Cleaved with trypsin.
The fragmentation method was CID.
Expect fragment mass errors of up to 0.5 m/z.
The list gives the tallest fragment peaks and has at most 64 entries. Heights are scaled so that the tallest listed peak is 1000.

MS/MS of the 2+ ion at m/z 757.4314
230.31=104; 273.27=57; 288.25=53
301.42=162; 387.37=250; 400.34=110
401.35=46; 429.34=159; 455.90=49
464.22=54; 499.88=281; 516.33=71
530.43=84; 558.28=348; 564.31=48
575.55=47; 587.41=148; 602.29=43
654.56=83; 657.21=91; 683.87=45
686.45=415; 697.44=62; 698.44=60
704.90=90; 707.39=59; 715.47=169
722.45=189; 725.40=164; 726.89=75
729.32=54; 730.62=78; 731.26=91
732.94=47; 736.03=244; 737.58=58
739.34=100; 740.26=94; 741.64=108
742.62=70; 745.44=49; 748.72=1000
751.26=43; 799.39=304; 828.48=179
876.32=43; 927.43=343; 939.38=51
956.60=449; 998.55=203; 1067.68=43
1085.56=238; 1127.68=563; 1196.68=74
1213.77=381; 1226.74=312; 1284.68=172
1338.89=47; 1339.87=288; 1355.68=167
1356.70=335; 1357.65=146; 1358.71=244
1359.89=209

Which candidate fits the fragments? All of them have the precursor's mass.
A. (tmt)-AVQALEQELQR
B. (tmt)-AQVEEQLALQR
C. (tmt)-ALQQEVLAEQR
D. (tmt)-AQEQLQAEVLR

Option: D; peptide: (tmt)-AQEQLQAEVLR. Matched b and y fragment ions: 6 for A, 6 for B, 5 for C and 19 for D.

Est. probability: 99%
Peak annotations: {"288.25": "y2", "387.37": "y3", "516.33": "y4", "587.41": "y5", "715.47": "y6", "828.48": "y7", "956.60": "y8", "1085.56": "y9", "1213.77": "y10", "301.42": "b1", "429.34": "b2", "558.28": "b3", "686.45": "b4", "799.39": "b5", "927.43": "b6", "998.55": "b7", "1127.68": "b8", "1226.74": "b9", "1339.87": "b10", "697.44": "y6-H2O", "1067.68": "y9-H2O", "1196.68": "y10-NH3", "273.27": "a1", "530.43": "a3", "748.72": "p-H2O++"}